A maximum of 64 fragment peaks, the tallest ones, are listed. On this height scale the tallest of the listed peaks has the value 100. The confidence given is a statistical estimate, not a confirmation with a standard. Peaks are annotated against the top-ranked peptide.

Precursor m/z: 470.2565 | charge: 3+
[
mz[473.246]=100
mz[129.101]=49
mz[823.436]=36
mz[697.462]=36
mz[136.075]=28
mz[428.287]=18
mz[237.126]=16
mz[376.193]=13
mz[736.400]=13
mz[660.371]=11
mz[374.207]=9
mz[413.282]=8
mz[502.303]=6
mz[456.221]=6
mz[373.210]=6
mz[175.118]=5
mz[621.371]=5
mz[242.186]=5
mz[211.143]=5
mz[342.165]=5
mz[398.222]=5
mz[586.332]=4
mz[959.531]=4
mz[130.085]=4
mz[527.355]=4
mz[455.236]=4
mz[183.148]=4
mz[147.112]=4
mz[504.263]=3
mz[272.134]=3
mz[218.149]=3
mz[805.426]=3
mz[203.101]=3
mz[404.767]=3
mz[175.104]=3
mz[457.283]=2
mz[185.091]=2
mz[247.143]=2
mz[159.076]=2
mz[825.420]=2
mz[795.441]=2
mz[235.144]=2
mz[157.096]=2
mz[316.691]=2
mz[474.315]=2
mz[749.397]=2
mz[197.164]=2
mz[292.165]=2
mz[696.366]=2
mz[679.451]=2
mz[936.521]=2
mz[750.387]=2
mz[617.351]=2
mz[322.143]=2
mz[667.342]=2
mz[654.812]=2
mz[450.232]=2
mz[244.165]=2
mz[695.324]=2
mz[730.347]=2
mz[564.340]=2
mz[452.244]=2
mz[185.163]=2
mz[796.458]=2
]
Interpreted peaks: 175.118 y1 +R, 376.193 y3 +SN, 473.246 y4 +P, 237.126 y4++, 586.332 y5 +I, 749.397 y6 +Y, 959.531 y8 +PL, 159.076 b2 +TG, 322.143 b3 +Y, 450.232 b4 +K, 660.371 b6 +PL, 823.436 b7 +Y, 936.521 b8 +I, 272.134 y2-NH3, 455.236 y4-H2O, 456.221 y4-NH3, 805.426 b7-H2O, 795.441 a7, 157.096 internal PS-CO, 183.148 internal PL-CO, 185.091 internal PS, 211.143 internal PL, 292.165 internal YK, 374.207 internal PLY, 502.303 internal YKPL, 136.075 imm Y
Leading candidate: TGYKPLYIPSNR
Probability: 99%
Mods: none
Calculated mass: 1407.7510 Da
Precursor error: -2.4 ppm
Cleavages seen: 8 of 11
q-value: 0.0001
Protein: Glucosidase 2 subunit beta (PRKCSH, P14314)
Taxon: Homo sapiens
Precursor neutral mass: 1407.748 Da
Cleavage: one end was not made by the enzyme
Residues whose order the peaks leave open: T1-G2, P5-L6, S10-N11

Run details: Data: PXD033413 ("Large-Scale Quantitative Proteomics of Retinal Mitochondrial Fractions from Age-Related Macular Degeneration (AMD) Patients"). The origin of the sample is Homo sapiens. Recorded for this sample: material: retinal pigment epithelium, organelle-enriched fraction; clinical group: no AMD (Minnesota Grading System stage 1). Protease used: trypsin. The mass spectrometer was Orbitrap Fusion Lumos.